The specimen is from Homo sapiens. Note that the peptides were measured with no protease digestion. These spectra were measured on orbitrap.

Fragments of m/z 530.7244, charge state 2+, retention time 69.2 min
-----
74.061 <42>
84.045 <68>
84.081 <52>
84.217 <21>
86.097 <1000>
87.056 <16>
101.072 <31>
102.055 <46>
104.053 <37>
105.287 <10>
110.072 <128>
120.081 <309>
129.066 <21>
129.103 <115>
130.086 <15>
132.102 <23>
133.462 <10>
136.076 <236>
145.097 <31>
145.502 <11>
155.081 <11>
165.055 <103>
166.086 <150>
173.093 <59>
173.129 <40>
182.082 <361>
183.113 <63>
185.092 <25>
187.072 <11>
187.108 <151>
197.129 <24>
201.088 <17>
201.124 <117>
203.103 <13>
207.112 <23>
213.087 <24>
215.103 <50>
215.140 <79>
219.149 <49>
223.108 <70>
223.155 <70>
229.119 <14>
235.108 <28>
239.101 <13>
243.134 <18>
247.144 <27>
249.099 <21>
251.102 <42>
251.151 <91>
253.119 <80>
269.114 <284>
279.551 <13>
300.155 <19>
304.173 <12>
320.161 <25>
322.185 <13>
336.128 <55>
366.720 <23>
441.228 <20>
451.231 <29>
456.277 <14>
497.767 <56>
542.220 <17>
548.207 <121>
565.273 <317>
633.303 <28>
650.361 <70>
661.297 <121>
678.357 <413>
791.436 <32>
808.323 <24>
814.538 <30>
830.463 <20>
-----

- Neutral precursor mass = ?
  The m/z less the proton mass (1.00728), all multiplied by 2, is 1059.434 Da.

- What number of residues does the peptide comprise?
  9 residues in total.

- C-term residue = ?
  Phenylalanine, F.

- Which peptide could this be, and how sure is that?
  (pyro)-QHSPDLM(ox)SF
Est. probability: 0.99

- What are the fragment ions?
  a1: 84.05
L/I immonium: 86.10
Q immonium: 101.07
M immonium: 104.05
H immonium: 110.07
F immonium: 120.08
y1: 166.09
y2-H2O: 235.11
b2: 249.10
y2: 253.12
b3: 336.13
b5: 548.21
a6: 633.30
b6: 661.30
b7: 808.32

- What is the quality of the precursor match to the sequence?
  The mass error is +1.0 ppm, as the calculated m/z is 530.7238.

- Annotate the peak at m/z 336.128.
  The signal at m/z 336.128 corresponds to b3, namely the first 3 residues (QHS), charge 1+.